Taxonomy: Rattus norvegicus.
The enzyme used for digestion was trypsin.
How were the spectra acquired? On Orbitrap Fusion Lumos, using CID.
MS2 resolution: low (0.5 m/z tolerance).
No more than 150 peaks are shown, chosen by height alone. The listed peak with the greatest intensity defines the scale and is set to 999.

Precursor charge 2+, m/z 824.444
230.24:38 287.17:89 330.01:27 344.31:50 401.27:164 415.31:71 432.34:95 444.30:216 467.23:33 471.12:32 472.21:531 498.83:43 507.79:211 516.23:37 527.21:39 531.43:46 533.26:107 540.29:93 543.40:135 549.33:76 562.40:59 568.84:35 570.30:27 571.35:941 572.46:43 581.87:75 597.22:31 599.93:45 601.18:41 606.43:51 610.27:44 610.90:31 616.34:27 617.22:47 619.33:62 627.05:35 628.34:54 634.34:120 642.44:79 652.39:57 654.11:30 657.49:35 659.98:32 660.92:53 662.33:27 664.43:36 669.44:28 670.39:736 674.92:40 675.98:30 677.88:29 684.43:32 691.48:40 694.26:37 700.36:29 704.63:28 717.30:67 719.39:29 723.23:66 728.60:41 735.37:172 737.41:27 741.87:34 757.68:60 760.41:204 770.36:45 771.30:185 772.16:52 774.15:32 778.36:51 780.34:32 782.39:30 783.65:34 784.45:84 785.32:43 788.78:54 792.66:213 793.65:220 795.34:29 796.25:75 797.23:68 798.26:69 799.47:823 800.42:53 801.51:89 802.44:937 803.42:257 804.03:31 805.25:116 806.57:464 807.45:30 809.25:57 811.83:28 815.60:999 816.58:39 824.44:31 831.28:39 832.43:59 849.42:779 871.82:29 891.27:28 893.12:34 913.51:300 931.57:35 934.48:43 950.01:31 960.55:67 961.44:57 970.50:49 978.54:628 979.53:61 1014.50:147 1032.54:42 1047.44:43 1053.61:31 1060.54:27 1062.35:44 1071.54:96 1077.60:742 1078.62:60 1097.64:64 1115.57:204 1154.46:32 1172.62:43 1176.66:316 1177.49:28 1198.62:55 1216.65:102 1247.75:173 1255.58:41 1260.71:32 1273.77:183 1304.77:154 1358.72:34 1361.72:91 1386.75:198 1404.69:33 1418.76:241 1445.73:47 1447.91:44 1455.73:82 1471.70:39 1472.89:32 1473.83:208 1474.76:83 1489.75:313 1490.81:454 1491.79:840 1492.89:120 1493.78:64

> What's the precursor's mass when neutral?
A neutral mass of 1646.873 Da follows from (m/z − 1.00728) × 2.

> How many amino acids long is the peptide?
15 amino acid residues.

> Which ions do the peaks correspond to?
432.34: y4; 533.26: y5; 634.34: y6; 735.37: y7; 849.42: y8; 978.54: y9; 1077.60: y10; 1176.66: y11; 1247.75: y12; 1304.77: y13; 1361.72: y14; 287.17: b1; 344.31: b2; 401.27: b3; 472.21: b4; 571.35: b5; 670.39: b6; 799.47: b7; 913.51: b8; 1014.50: b9; 1115.57: b10; 1216.65: b11; 1273.77: b12; 1386.75: b13; 1473.83: b14; 616.34: y6-H2O; 832.43: y8-NH3; 960.55: y9-H2O; 1060.54: y10-NH3; 652.39: b6-H2O; 1097.64: b10-H2O; 1198.62: b11-H2O; 1255.58: b12-H2O; 1455.73: b14-H2O; 444.30: a4; 543.40: a5; 642.44: a6; 815.60: parent-H2O 2+; 572.46: b5 iso1; 800.42: b7 iso1; 979.53: y9 iso1; 1078.62: y10 iso1; 1177.49: y11 iso1; 1474.76: b14 iso1

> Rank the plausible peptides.
(tmt)-GGGAVVENTTTGLSR
Probability correct: 0.99

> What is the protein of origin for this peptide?
N-acetyltaurine hydrolase (Pter, Q63530), residues 91 to 105.

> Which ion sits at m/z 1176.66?
m/z 1176.66 is identified as y11, representing the last 11 residues (VVENTTTGLSR), charge 1+.

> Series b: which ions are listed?
b1, b2, b3, b4, b5, b6, b7, b8, b9, b10, b11, b12, b13 and b14.